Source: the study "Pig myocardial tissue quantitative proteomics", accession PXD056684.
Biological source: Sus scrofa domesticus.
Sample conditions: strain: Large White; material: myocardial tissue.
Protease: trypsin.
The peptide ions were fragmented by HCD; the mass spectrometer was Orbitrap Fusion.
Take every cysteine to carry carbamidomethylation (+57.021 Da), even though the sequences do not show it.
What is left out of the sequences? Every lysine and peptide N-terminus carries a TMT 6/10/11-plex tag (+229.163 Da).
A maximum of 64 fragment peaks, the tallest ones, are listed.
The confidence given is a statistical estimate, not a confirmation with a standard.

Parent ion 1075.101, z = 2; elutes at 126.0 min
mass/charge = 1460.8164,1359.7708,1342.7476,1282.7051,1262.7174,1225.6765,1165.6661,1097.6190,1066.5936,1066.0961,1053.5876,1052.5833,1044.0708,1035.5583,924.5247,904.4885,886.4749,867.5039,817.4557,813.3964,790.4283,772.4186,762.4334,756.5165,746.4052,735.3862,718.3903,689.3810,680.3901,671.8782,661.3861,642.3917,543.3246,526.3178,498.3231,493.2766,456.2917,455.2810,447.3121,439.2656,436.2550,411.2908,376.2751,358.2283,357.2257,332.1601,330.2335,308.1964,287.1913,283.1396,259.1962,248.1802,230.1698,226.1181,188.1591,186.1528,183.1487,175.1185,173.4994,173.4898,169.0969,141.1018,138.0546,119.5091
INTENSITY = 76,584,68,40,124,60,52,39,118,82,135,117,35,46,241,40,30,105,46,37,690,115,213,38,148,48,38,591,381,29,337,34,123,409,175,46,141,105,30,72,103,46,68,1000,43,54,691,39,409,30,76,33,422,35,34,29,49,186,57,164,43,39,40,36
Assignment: GAPAYTPPLQGPQVSPLAR (0.99)
Modified residues: only the fixed ones; Formula: C95[13C]4H158N25[15N]O27; Calculated monoisotopic mass: 2148.1894 Da; Bonds covered: 15 of 18
Explained peaks: int(AP-CO) (141.10), int(AP) (169.10), y1 (175.12), int(PQ) (226.12), tag ion (230.17), a1 (259.20), int(QGP) (283.14), b1 (287.19), int(PPL) (308.20), a2 (330.23), int(PAY) (332.16), b2 (358.23), int(PPLQ) (436.26), y4-NH3 (439.27), b3 (455.28), y4 (456.29), int(PPLQG) (493.28), a4 (498.32), b4 (526.32), y5 (543.32), y6 (642.39), a5 (661.39), y13-NH3^2 (671.88), y13^2 (680.39), b5 (689.38), a6 (762.43), b6-H2O (772.42), b6 (790.43), y8 (867.50), y9 (924.52), y10-NH3 (1035.56), y10 (1052.58), y10+i (1053.59), precursor-H2O^2 (1066.10), precursor-NH3^2 (1066.59), b9 (1097.62), y11 (1165.67), b10 (1225.68), y12 (1262.72), b11 (1282.71), y13-NH3 (1342.75), y13 (1359.77), y14 (1460.82)